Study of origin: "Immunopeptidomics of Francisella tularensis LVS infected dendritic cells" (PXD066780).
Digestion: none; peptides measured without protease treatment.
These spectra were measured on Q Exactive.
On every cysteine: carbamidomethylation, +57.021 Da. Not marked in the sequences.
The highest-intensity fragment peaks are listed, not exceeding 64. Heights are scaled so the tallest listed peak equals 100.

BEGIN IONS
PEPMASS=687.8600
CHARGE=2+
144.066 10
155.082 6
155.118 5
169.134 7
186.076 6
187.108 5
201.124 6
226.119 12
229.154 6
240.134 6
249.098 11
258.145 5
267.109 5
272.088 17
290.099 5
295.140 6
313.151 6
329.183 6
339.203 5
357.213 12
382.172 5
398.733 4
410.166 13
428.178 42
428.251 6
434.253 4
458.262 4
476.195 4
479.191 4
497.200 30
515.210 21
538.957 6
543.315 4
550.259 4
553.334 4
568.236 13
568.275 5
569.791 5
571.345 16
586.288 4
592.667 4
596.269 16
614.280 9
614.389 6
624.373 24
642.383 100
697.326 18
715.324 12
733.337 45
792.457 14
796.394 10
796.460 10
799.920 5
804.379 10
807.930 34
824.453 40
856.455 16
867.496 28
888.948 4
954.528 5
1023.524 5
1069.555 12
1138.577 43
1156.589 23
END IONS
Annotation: 155.082 internal PG | 187.108 internal SV | 201.124 y2-18 | 226.119 internal APG | 240.134 b2-18 | 258.145 b2 | 272.088 internal SDS-18 | 290.099 internal SDS | 313.151 internal PGAS | 339.203 b3-18 | 357.213 b3 | 398.733 b8^2+ | 428.178 internal PGASD | 434.253 b9^2+ | 458.262 b4 | 515.210 internal PGASDS | 553.334 b5-18 | 569.791 b12-18^2+ | 571.345 b5 | 614.389 a6 | 624.373 b6-18 | 642.383 b6 | 715.324 y8-18 | 733.337 y8 | 796.460 b8 | 804.379 y9 | 867.496 b9 | 954.528 b10 | 1069.555 b11 | 1138.577 b12-18 | 1156.589 b12
Candidate peptides:
1. KEVTLAPGASDSVT - confident
Mods: none | Protein: Protein-glutamine gamma-glutamyltransferase K (Tgm1, Q9JLF6) | Taxon: Mus musculus | Observed mass: 1373.705 Da | Order taken from the database: K1-E2, P7-G8, V13-T14